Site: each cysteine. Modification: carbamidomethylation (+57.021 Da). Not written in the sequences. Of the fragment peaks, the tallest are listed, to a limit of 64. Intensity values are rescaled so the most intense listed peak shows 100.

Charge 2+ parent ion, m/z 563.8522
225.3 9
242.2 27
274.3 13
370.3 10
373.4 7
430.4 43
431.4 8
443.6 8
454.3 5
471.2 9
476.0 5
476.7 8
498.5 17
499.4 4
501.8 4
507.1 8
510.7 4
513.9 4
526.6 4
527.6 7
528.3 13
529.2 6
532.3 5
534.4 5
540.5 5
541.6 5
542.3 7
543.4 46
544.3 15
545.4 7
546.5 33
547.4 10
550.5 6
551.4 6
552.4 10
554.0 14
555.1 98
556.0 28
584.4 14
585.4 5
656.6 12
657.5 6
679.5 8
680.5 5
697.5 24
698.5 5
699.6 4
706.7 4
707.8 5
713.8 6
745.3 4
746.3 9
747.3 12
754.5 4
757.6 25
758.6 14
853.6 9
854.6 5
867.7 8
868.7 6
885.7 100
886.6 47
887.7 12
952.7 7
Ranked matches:
1. LQQTLLGVVR (confidence 99%)
Modifications: none
Formula: C50H91N15O14
Calculated monoisotopic mass: 1125.6870 Da
Error: +2.5 ppm
Bond coverage: 8 of 9
From protein: Tetratricopeptide_repeat_-_putative (LINF_210010900, A0A6L0XCD5)
Position in protein: 476-485
Protein's organism: Leishmania infantum
Order not shown by the fragments: L1-Q2
Identified fragments:
* 885.7 = y8
* 555.1 = prec-H2O 2+
* 886.6 = y8 iso1
* 543.4 = y5
* 430.4 = y4
* 242.2 = b2
* 757.6 = y7
* 697.5 = b6
* 498.5 = y9-H2O 2+
* 544.3 = y5 iso1
* 584.4 = b5
* 758.6 = y7 iso1
* 274.3 = y2
* 656.6 = y6
* 370.3 = b3
* 225.3 = b2-NH3
* 853.6 = b8
* 471.2 = b4
* 431.4 = y4 iso1
* 867.7 = y8-H2O
* 679.5 = b6-H2O
* 952.7 = b9
* 373.4 = y3
* 657.5 = y6 iso1
* 854.6 = b8 iso1
* 698.5 = b6 iso1
* 454.3 = b4-NH3
* 585.4 = b5 iso1
* 754.5 = b7

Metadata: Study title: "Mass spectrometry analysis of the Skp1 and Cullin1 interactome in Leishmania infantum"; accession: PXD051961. In terms of species, the sample is from Leishmania infantum. Digestion enzyme: trypsin. These are CID spectra acquired on LTQ Orbitrap Velos. The fragment scans are low resolution (about ±0.5 m/z).